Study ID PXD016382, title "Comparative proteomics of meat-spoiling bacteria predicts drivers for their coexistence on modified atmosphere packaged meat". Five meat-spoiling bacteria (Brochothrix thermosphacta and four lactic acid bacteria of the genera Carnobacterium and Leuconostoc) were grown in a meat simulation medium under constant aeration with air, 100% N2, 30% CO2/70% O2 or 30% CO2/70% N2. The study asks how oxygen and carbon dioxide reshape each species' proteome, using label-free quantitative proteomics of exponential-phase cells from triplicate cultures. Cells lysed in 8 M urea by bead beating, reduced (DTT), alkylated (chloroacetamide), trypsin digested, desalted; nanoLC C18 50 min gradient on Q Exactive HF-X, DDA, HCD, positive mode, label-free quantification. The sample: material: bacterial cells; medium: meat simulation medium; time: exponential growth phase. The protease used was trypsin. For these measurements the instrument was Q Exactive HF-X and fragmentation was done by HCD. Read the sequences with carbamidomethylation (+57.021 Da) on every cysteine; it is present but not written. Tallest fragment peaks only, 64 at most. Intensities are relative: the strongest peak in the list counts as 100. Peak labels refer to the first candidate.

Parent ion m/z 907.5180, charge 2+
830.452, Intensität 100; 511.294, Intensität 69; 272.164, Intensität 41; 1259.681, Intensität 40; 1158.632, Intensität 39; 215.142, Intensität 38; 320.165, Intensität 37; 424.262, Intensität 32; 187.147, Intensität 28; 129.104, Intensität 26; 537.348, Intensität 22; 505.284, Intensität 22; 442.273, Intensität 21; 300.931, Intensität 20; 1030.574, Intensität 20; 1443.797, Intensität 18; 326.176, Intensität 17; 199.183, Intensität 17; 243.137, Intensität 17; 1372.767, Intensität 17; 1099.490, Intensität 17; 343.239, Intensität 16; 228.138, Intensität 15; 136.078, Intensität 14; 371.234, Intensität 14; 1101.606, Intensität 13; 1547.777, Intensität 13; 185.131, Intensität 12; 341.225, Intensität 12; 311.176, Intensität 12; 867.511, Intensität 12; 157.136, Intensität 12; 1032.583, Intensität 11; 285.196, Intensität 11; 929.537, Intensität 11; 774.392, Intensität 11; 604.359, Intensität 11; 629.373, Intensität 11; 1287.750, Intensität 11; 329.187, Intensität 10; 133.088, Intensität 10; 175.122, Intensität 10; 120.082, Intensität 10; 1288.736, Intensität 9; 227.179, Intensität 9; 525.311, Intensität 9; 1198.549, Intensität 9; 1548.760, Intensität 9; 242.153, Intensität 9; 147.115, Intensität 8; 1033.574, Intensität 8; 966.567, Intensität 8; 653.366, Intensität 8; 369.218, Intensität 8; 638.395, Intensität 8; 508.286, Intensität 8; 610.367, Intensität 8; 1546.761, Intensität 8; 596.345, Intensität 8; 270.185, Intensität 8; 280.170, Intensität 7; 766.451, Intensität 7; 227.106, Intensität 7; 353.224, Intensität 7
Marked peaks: 830.452: y8, 511.294: internal-PEVGK, 272.164: b3, 1259.681: y13, 1158.632: y12, 215.142: b2, 320.165: y3, 424.262: b5-H2O, 187.147: a2, 537.348: b6-H2O, 505.284: y5, 442.273: b5, 1030.574: y10, 1443.797: y15, 326.176: internal-VPE, 1372.767: y14, 343.239: a4, 228.138: internal-GVA, 371.234: b4, 1101.606: y11, 185.131: internal-AL, 341.225: internal-IGVA, 867.511: b10-H2O, 157.136: internal-AL-CO, 285.196: internal-VGK, 604.359: y6, 329.187: internal-GATV, 120.082: imm F, 966.567: b11-H2O, 369.218: internal-ATVP, 638.395: b7-H2O, 270.185: internal-IGV, 766.451: b9-H2O, 227.106: internal-PE, 353.224: b4-H2O
Potential peptides:
- TIGVALTGATVPEVGKPGF - 99%
PTMs: none; Formula: C83H136N20O25; Precursor mass error: +12.6 ppm; Bonds covered: 12 of 18; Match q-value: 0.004; From protein: DhaKLM operon coactivator DhaQ (CKN69_02455, A0A4R9CMS6); Position in protein: 186-204; Neutral mass: 1813.021 Da